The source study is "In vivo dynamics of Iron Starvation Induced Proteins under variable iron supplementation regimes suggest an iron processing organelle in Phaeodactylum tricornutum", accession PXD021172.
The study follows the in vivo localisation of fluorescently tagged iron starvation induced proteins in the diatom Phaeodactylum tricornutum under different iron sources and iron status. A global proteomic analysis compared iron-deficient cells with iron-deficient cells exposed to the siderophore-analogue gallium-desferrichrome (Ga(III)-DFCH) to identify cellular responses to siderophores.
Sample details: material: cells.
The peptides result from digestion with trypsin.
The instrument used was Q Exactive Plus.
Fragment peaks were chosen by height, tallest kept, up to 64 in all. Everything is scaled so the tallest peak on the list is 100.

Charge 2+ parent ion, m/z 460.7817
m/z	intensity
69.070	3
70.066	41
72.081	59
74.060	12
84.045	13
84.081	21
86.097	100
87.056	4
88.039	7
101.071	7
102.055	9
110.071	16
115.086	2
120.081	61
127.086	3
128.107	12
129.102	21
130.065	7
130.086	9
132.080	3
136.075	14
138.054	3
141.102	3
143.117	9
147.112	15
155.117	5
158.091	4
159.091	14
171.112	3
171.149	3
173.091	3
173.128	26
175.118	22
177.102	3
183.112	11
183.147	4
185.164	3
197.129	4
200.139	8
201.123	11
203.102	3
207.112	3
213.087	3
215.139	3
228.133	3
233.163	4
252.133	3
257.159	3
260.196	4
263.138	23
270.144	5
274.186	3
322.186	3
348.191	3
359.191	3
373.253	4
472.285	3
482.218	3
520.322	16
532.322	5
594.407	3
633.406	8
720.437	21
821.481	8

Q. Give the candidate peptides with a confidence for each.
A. VTSLFVVR
Estimated probability: 99%

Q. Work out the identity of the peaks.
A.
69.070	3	unknown
70.066	41	unknown
72.081	59	Imm-V
74.060	12	Imm-T
84.045	13	unknown
84.081	21	unknown
86.097	100	Imm-L/I
87.056	4	unknown
88.039	7	unknown
101.071	7	unknown
102.055	9	unknown
110.071	16	unknown
115.086	2	unknown
120.081	61	Imm-F
127.086	3	unknown
128.107	12	unknown
129.102	21	unknown
130.065	7	unknown
130.086	9	unknown
132.080	3	unknown
136.075	14	unknown
138.054	3	unknown
141.102	3	unknown
143.117	9	unknown
147.112	15	unknown
155.117	5	unknown
158.091	4	y1-NH3
159.091	14	unknown
171.112	3	unknown
171.149	3	unknown
173.091	3	unknown
173.128	26	a2
175.118	22	y1
177.102	3	unknown
183.112	11	b2-H2O
183.147	4	unknown
185.164	3	unknown
197.129	4	unknown
200.139	8	unknown
201.123	11	b2
203.102	3	unknown
207.112	3	unknown
213.087	3	unknown
215.139	3	unknown
228.133	3	unknown
233.163	4	unknown
252.133	3	unknown
257.159	3	y2-NH3
260.196	4	unknown
263.138	23	unknown
270.144	5	b3-H2O
274.186	3	y2
322.186	3	unknown
348.191	3	internal SLF
359.191	3	unknown
373.253	4	y3
472.285	3	unknown
482.218	3	unknown
520.322	16	y4
532.322	5	unknown
594.407	3	unknown
633.406	8	y5
720.437	21	y6
821.481	8	y7

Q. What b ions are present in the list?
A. b2.